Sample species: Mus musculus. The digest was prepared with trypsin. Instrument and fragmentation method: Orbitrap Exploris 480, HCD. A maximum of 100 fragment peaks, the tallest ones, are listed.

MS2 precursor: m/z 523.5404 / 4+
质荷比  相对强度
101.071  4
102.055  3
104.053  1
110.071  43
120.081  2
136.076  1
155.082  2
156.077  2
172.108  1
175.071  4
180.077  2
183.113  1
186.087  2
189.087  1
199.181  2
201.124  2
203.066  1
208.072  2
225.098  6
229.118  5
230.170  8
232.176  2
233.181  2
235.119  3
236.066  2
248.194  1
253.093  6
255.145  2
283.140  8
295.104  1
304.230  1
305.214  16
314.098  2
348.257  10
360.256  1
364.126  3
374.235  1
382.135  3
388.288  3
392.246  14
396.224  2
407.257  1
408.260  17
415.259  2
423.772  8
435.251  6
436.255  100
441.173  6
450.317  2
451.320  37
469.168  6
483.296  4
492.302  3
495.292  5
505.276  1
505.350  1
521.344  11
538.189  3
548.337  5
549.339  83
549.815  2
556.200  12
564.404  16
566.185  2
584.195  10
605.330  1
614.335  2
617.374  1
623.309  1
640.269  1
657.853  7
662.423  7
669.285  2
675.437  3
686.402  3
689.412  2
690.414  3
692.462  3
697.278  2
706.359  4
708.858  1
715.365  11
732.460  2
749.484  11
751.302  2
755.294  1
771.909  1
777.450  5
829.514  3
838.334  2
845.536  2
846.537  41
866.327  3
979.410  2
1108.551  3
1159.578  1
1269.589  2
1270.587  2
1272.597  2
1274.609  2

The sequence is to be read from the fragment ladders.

The precursor appears at m/z 523.5404 with charge 4+; its neutral mass is 2090.132 Da.

y ions in order from the C-terminus, measured from water plus a proton (19.018):
y1 451.320: +432.302 = K(+304.21)
y2 564.404: +113.084 = L/I
y3 692.462: +128.058 = Q
y4 749.484: +57.022 = G
y5 846.537: +97.053 = P
What remains between the final y ion and the whole peptide (MH+)? 1244.60 = a gap that this step does not resolve

The b ladder begins at 1.007 (a proton) and is read from the N-terminus:
b1 436.255: +435.248 = M with the terminal +304.21
b2 549.339: +113.084 = L/I
b3 662.423: +113.084 = L/I
b4 777.450: +115.027 = D
b ion 1108.551: +331.101 = a gap that this step does not resolve

b 1108.551 plus y 846.537 differs from the neutral mass plus two protons by 137.06 = H

The steps fix [TMTpro]-MLLD[gap 331.101]HPGQLK[TMTpro], where a mass stands for residues that they leave open. L = Leu or Ile.

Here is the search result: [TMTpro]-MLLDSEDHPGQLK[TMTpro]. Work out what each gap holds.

Gap 331.101 -> SED (331.102)
Calculated mass 2090.133 Da; observed 2090.132 Da.

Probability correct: 0.99
Matched peaks: [(101.071, "immonium Q"), (102.055, "immonium E"), (104.053, "immonium M"), (110.071, "immonium H"), (155.082, "int PG"), (175.071, "int DS-CO"), (186.087, "int GQ"), (201.124, "int LD-CO"), (203.066, "int DS"), (225.098, "int DH-CO"), (229.118, "int LD"), (235.119, "int HP"), (253.093, "int DH"), (283.140, "int PGQ"), (305.214, "cleaved tag"), (364.126, "int EDH-H2O"), (382.135, "int EDH"), (396.224, "int PGQL"), (408.260, "a1"), (415.259, "y5-NH3++"), (423.772, "y5++"), (436.255, "b1"), (451.320, "y1"), (469.168, "int SEDH"), (492.302, "y6++"), (521.344, "a2"), (549.339, "b2"), (549.815, "y7++"), (564.404, "y2"), (605.330, "y8-H2O++"), (614.335, "y8++"), (623.309, "b8++"), (657.853, "y9++"), (662.423, "b3"), (675.437, "y3-NH3"), (692.462, "y3"), (706.359, "y10-H2O++"), (715.365, "y10++"), (732.460, "y4-NH3"), (749.484, "y4"), (771.909, "y11++"), (777.450, "b4"), (829.514, "y5-NH3"), (846.537, "y5"), (1108.551, "b7")]